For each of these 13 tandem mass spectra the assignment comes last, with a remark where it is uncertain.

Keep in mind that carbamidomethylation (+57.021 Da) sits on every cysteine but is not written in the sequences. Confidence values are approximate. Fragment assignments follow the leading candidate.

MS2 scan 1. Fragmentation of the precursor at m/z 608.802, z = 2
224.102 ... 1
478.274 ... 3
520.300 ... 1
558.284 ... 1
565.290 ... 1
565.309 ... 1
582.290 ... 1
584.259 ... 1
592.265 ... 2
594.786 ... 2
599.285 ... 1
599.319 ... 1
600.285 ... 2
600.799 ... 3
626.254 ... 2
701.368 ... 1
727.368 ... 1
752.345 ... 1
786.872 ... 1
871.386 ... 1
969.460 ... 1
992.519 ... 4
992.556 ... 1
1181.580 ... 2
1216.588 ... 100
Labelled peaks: 478.274 y4; 565.290 y11^2+; 600.285 p-17^2+; 626.254 b7; 969.460 b10; 992.519 y10
Match: SHGGEASIMVTK (highly likely)
Matched intensity: 9% | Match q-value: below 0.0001

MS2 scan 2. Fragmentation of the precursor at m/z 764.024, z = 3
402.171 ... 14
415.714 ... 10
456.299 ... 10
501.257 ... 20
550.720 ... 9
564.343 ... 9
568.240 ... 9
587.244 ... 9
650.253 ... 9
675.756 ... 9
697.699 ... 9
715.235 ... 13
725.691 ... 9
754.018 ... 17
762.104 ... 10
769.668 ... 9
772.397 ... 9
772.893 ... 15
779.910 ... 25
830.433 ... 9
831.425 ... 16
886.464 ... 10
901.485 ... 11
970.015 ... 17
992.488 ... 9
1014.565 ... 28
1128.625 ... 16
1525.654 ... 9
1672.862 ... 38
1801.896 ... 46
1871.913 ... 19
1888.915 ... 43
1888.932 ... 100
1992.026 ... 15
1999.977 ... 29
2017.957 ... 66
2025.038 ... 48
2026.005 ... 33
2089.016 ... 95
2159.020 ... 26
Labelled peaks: 402.171 b4; 415.714 y7^2+; 501.257 y4; 779.910 y13^2+; 830.433 y7; 1014.565 y9; 1672.862 y14; 1801.896 y15; 1871.913 y16-17; 1888.915 y16; 1999.977 y17-18; 2017.957 y17; 2089.016 y18; 2159.020 y19-17
Match: NSAESENMNWILANSKPCPK (highly likely)
Matched intensity: 52% | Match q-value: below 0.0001

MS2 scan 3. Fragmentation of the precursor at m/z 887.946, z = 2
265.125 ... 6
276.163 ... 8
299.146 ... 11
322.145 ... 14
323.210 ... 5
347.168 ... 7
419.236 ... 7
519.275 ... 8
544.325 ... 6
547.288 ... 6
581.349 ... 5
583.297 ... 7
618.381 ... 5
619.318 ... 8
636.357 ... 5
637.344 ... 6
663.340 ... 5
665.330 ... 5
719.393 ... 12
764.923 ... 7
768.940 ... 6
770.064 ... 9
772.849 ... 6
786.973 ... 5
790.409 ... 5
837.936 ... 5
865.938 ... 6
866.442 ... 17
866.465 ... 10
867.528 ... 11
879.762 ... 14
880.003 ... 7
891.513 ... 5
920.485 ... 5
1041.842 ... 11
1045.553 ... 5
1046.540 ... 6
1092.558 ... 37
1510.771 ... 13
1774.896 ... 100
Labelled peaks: 276.163 y2; 322.145 b3; 665.330 b6-18; 719.393 y5; 866.442 y6; 1092.558 y8; 1510.771 y12; 1774.896 p
Match: TYGFLTPEFWKETR (highly likely)
Matched intensity: 49% | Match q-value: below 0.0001

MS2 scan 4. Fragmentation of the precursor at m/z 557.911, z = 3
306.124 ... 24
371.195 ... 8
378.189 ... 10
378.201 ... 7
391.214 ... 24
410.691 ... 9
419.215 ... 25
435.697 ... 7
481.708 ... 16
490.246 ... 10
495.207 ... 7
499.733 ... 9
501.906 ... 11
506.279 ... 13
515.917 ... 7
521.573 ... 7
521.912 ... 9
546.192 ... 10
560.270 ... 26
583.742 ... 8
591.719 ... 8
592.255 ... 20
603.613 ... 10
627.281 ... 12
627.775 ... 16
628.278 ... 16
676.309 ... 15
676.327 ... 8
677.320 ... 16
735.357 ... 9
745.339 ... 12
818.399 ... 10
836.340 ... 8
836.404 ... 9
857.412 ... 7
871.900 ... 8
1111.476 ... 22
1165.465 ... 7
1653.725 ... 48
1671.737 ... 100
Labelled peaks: 306.124 b3; 378.189 y3; 391.214 a4; 419.215 b4; 490.246 b5; 506.279 y4; 583.742 b11^2+; 627.281 y11^2+; 676.309 b7; 735.357 y6; 818.399 y7-18; 836.340 b8; 836.404 y7; 1111.476 y9; 1165.465 y10-17; 1671.737 p
Match: [Gln->pyro-Glu]-QGHLAADCTNDKACK (highly likely)
Matched intensity: 50% | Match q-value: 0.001

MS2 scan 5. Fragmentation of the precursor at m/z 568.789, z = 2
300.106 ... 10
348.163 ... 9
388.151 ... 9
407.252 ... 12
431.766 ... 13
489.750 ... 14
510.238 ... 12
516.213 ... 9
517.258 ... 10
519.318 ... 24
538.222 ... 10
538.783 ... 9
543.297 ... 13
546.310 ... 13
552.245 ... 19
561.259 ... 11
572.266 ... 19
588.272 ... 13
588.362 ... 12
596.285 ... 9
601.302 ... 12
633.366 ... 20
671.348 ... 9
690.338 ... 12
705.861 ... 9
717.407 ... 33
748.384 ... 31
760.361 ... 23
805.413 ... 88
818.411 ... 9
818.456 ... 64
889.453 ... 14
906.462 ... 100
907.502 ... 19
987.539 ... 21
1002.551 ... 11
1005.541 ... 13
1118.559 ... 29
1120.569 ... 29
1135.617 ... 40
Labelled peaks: 388.151 int(TGDN); 519.318 y5; 633.366 y6; 748.384 y7; 805.413 y8; 906.462 y9; 1005.541 y10
Match: MVTGDNISTAK (almost certain)
Matched intensity: 34% | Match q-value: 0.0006

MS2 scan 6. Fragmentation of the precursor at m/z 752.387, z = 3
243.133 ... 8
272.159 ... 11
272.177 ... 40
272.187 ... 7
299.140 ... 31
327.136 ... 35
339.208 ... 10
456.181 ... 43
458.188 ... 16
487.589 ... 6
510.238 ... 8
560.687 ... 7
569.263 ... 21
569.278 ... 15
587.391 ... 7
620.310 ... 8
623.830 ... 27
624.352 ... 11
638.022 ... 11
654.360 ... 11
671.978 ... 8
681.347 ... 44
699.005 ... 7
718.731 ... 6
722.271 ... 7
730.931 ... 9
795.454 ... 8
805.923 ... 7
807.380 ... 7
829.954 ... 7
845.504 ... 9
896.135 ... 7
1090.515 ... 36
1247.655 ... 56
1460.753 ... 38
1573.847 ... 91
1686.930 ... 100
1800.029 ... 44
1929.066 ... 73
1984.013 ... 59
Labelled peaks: 272.177 y2; 299.140 a2; 327.136 b2; 456.181 b3; 569.263 b4; 623.830 y11^2+; 681.347 y12^2+; 1460.753 y13; 1573.847 y14; 1686.930 y15; 1800.029 y16; 1929.066 y17; 1984.013 b17
Match: YYEIILVDPAHNAVRNDPR (highly likely)
Matched intensity: 68% | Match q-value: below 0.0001

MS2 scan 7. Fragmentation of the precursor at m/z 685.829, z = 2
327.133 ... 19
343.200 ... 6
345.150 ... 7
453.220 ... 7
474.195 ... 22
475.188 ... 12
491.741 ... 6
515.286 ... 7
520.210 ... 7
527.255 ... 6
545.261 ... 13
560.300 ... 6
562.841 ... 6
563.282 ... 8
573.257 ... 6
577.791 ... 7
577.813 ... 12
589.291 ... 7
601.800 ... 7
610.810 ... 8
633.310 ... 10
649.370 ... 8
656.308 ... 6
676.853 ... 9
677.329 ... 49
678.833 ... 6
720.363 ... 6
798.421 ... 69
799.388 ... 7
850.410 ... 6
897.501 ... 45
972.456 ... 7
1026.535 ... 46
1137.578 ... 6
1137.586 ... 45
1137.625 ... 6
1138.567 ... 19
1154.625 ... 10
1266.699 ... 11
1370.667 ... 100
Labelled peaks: 327.133 b3-18; 545.261 a5; 573.257 b5; 577.791 y10^2+; 677.329 p-17^2+; 798.421 y7; 1026.535 y9
Match: DTQEVNLEHGTK (highly likely)
Matched intensity: 32% | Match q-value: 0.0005

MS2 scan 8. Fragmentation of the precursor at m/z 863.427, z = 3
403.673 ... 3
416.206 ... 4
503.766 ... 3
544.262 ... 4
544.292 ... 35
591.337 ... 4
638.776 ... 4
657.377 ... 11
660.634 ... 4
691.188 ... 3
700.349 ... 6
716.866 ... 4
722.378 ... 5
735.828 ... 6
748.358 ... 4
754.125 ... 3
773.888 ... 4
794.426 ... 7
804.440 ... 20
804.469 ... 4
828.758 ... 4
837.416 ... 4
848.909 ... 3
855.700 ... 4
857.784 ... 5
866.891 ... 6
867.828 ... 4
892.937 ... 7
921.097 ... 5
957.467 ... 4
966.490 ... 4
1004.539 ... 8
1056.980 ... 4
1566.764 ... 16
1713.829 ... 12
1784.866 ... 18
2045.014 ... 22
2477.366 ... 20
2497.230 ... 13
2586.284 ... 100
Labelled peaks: 544.292 y5; 657.377 y6; 804.440 y7; 848.909 b16-17^2+; 892.937 b17^2+; 957.467 b18-18^2+; 1004.539 y9; 1566.764 b15-18; 1713.829 b16; 1784.866 b17; 2045.014 b19
Match: SENEKFAGGLYTTSVEAFIPNTGR (about even)

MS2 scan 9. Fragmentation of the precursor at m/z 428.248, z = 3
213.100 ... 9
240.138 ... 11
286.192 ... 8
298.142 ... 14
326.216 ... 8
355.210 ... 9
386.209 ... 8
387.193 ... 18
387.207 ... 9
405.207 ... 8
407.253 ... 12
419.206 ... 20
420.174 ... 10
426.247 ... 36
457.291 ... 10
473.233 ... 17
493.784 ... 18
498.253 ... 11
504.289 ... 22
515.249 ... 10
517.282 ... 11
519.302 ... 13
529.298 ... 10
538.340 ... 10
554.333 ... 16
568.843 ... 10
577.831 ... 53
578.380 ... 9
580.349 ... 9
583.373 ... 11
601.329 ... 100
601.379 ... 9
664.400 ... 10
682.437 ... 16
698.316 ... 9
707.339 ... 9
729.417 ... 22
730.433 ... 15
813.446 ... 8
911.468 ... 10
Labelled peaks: 298.142 int(PAE); 387.193 y3-18; 405.207 y3; 493.784 y8^2+; 504.289 b9^2+; 529.298 y9^2+; 554.333 b5; 577.831 y10^2+; 601.329 y5; 682.437 b6; 729.417 y6
Match: KPAEKKPVEEK (almost certain)
Matched intensity: 48% | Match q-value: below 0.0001

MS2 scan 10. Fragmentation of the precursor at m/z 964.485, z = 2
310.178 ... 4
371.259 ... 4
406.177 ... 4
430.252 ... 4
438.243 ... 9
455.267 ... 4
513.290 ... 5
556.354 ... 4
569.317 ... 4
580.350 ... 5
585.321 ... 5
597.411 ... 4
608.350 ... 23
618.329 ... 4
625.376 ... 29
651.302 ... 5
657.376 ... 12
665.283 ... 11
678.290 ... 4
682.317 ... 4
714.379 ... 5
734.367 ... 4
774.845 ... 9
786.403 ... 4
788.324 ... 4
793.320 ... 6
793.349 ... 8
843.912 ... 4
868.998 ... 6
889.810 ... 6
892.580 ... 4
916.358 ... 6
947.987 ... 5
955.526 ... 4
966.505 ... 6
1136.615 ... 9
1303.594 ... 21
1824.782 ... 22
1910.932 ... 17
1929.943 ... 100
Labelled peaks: 310.178 y2; 438.243 y3; 608.350 b7-17; 625.376 b7; 843.912 y14^2+; 1303.594 y10
Match: AAVVGNLPDSYQQFQYK (highly likely)
Matched intensity: 22% | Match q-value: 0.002

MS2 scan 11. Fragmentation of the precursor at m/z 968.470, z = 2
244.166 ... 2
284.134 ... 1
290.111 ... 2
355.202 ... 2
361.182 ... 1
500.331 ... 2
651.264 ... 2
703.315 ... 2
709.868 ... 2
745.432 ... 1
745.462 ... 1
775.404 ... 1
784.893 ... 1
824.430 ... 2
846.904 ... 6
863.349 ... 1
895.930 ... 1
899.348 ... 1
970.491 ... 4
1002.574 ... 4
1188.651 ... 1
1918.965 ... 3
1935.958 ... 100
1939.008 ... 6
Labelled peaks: 244.166 y2; 355.202 y3-17; 500.331 y4; 709.868 y13^2+; 745.432 y7; 846.904 b16^2+; 863.349 b8; 1002.574 y9; 1188.651 y11; 1935.958 p
Match: SSDVEMVDAEKSSAKQPK (highly likely)
Matched intensity: 80% | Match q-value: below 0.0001

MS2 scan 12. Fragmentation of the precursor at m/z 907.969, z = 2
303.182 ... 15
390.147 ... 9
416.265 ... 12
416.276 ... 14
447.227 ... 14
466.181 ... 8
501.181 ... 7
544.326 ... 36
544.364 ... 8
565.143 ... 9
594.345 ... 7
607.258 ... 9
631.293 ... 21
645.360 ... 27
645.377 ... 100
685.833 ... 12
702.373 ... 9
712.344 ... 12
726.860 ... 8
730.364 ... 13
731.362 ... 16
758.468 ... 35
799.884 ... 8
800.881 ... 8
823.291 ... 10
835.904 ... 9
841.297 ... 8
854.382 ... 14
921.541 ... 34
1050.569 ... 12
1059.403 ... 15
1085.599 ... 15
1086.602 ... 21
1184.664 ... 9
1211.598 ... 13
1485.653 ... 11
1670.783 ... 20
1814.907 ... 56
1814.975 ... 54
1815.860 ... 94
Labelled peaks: 390.147 b4; 501.181 b5-17; 631.293 b6; 702.373 a7; 712.344 b7-18; 730.364 b7; 1085.599 y10; 1184.664 y11
Match: CTGAQIVPSIDQLTSPK (about even)

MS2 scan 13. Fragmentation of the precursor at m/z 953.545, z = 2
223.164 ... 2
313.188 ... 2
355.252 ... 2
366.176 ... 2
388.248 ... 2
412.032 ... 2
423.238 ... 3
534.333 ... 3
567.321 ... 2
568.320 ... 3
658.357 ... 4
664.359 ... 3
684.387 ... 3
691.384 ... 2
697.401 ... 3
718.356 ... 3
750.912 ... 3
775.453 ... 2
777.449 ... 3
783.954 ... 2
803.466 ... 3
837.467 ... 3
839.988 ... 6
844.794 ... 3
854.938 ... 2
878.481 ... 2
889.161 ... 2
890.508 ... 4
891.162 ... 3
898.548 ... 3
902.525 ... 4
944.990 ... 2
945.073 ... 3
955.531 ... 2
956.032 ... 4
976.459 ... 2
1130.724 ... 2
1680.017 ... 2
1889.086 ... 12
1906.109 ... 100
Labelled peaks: 750.912 b14-18^2+; 803.466 y7; 839.988 y15^2+; 890.508 b8; 902.525 y8
Match: NLLADHILNVNSTLLQK (highly likely)
Matched intensity: 9% | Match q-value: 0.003

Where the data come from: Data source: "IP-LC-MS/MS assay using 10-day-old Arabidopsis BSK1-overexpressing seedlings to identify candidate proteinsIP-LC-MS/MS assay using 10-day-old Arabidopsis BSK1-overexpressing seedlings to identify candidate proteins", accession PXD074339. The biological source of the sample is Arabidopsis thaliana. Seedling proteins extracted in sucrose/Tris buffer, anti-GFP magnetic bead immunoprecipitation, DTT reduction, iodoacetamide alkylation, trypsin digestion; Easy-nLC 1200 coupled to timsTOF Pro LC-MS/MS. Digest: trypsin. Spectra from timsTOF Pro, fragmentation method CID.